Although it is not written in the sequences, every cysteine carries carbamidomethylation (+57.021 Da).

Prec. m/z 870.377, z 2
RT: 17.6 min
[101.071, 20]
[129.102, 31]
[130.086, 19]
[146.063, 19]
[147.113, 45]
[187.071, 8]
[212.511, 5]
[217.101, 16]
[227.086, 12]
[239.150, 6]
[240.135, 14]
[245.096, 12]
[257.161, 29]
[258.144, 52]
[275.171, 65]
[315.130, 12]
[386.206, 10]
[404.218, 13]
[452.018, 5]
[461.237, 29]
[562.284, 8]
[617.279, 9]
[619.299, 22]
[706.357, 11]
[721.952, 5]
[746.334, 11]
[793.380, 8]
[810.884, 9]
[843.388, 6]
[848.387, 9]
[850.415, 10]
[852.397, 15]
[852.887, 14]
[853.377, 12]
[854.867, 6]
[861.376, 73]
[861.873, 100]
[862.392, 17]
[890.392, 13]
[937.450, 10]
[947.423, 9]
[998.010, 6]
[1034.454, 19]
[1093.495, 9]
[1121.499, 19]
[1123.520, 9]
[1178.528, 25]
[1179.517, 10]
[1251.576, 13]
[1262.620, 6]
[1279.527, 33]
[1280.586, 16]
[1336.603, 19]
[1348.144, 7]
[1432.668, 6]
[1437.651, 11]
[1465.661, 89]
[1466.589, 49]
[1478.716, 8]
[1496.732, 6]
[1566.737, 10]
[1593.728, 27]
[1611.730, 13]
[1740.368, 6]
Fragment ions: 101.07 is Imm-Q, 129.10 is y1-H2O, 130.09 is y1-NH3, 146.06 is a1, 147.11 is y1, 187.07 is internal EG, 217.10 is a2, 227.09 is b2-H2O, 245.10 is b2, 257.16 is y2-H2O, 258.14 is y2-NH3, 275.17 is y2, 315.13 is internal GEQ, 386.21 is y3-H2O, 404.22 is y3, 461.24 is y4, 562.28 is y5, 617.28 is b5, 619.30 is y6, 793.38 is y8, 861.38 is prec-H2O++, 861.87 is prec-NH3++, 1279.53 is b13
Hits:
* [+42.0106]-MASEREGSGSSGTGEQK (confident, 99%)
Formula: C66H110N22O31S; Calculated monoisotopic mass: 1738.7428 Da; Matched intensity: 53%; Bond coverage: 9 of 16; From protein: Stress-70 protein, mitochondrial (HSPA9, P38646); Protein positions: 655-671; Species: Homo sapiens; Precursor neutral mass: 1738.739 Da; Stretches of unproven order: M1-A2, S3-R5, E6-G9

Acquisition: In terms of species, the sample is from Homo sapiens. Cleavage enzyme: trypsin. Dissociation method: HCD.